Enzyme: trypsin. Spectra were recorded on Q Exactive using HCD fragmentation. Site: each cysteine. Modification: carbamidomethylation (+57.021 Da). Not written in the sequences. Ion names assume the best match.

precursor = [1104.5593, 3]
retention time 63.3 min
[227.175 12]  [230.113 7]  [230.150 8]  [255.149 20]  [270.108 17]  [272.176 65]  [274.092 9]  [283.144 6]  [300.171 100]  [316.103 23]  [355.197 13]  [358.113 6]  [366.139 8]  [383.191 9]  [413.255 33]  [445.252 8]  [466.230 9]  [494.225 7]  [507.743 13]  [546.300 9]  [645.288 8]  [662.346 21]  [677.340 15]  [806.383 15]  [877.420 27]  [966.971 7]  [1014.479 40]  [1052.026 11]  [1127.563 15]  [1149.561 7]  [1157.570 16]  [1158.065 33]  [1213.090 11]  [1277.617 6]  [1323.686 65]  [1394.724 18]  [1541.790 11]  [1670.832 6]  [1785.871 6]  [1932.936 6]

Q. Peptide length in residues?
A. 29 residues in total.

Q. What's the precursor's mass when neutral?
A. A neutral mass of 3310.656 Da follows from (m/z − 1.00728) × 3.

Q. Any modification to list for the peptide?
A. Yes, record deamidation on N14.

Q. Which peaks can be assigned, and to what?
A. 445.252 = y4, 546.300 = y5, 677.340 = y6, 806.383 = y7, 877.420 = y8, 1014.479 = y9, 507.743 = y9++, 1127.563 = y10, 1323.686 = y12, 662.346 = y12++, 1394.724 = y13, 1541.790 = y14, 1670.832 = y15, 1785.871 = y16, 1932.936 = y17, 966.971 = y17++, 1052.026 = y19++, 1158.065 = y21++, 300.171 = b2, 413.255 = b3, 1213.090 = y22-H2O++, 1277.617 = y23-NH3++, 272.176 = a2, 227.175 = internal-LI, 230.113 = internal-TQ, 270.108 = internal-PDG, 383.191 = internal-PDGI, 645.288 = internal-PDGIFN[+0.9840]

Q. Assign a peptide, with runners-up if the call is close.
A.
1. WLILNTQQPDGIFN[+0.9840]EFAPVIHAEMTGNVR (confidence 98%)

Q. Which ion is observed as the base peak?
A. m/z 300.171 is assigned as b2, that is, the first 2 residues (WL), charge 1+.

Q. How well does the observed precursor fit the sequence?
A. Compared with the calculated m/z (1104.5554), the error amounts to +3.5 ppm.

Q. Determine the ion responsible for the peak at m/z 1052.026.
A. The m/z 1052.026 peak is y19++, meaning the last 19 residues (GIFNEFAPVIHAEMTGNVR), charge 2+.